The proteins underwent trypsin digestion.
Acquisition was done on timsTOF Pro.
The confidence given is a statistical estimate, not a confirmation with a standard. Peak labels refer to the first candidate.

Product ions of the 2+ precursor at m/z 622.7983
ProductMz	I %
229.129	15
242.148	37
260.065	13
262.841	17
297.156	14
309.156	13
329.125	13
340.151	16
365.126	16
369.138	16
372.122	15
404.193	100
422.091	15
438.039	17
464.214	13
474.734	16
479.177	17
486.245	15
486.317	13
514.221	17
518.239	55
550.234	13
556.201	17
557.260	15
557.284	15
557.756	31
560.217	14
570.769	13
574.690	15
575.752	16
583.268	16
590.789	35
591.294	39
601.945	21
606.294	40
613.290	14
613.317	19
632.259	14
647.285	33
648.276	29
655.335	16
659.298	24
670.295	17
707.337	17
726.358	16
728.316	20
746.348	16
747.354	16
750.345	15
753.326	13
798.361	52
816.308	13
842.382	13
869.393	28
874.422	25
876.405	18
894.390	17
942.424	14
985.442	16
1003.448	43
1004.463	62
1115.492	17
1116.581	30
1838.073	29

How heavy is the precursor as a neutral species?
By the relation M = (m/z − 1.00728) × 2, M is 1243.582 Da.

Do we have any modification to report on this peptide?
Yes, this peptide carries carbamidomethylation on C9.

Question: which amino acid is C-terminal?
Lysine, i.e. K.

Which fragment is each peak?
242.148 b2, 404.193 y3, 518.239 y4, 557.260 y9-H2O++, 557.756 y9-NH3++, 647.285 y5, 746.348 y6, 874.422 y7, 985.442 y8-H2O, 1003.448 y8

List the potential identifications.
{"IQEQVENPC[Carbamidomethyl]K": "secure"}